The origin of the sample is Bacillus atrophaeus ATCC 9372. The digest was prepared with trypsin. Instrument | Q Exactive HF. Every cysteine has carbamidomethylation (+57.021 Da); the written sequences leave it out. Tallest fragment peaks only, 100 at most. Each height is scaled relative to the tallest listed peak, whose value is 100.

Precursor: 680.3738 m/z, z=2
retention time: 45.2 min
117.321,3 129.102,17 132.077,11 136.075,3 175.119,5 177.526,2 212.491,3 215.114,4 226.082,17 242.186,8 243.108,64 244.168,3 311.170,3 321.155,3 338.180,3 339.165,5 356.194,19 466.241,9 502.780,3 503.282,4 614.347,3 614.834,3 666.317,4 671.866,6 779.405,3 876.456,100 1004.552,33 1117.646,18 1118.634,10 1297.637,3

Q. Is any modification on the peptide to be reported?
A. No, nothing to report.

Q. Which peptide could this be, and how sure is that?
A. NQIKPLAEAGYR, probability 99%

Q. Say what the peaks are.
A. {"y8": 876.46, "b2": 243.11, "y9": 1004.55, "b3": 356.19, "y10": 1117.65, "b2-NH3": 226.08, "y4": 466.24, "int IK": 242.19, "prec-NH3 2+": 671.87, "y1": 175.12, "b3-NH3": 339.17, "a2": 215.11, "y9 2+ isotope": 503.28, "y6": 666.32, "y9 2+": 502.78, "y11-NH3 2+": 614.83, "y11-H2O 2+": 614.35, "y7": 779.41, "y2-NH3": 321.16, "y2": 338.18, "imm(Y)": 136.08}

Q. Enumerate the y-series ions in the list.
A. y1, y2, y4, y6, y7, y8, y9 and y10.

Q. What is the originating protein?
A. Hydrolase (BATR1942_01860, A0ABN3Z783), residues 44 to 55.

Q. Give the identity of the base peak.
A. The signal at m/z 876.456 corresponds to y8, namely the last 8 residues (PLAEAGYR), charge 1+.